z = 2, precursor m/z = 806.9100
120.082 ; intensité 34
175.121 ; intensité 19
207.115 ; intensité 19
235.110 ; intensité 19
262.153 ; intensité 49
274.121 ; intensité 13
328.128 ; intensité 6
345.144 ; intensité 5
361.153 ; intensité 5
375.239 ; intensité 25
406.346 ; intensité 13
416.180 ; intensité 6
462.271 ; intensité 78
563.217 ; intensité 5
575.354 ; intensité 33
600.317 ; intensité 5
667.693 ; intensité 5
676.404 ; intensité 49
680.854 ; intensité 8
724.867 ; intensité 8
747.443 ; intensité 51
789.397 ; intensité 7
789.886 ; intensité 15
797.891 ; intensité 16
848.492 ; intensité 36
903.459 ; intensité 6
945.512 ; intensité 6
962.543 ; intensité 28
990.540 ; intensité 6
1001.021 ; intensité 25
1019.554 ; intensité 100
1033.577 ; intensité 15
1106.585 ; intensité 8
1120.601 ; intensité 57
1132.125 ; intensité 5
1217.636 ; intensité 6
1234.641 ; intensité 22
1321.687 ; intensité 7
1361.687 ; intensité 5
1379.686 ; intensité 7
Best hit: FSGSNSGNTATLTISR
Conf.: 90%
Other contenders: none in contention
Modifications: none
Formula: C66H109N21O26
Error: +12.5 ppm
Intensity explained: 40%
Backbone bonds with an ion: 8 of 15
Neutral mass: 1611.805 Da
Annotated peaks: 120.08 = imm. F, 175.12 = y1, 207.12 = a2, 235.11 = b2, 262.15 = y2, 274.12 = b3-H2O, 361.15 = b4-H2O, 375.24 = y3, 563.22 = b6-NH3, 680.85 = y14-H2O++, 724.87 = y15-NH3++, 797.89 = precursor-H2O++, 1033.58 = y10, 1120.60 = y11, 1217.64 = y12-NH3, 1234.64 = y12, 1321.69 = y13, 1361.69 = y14-NH3

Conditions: The material is from Homo sapiens. Peptides were fragmented with HCD.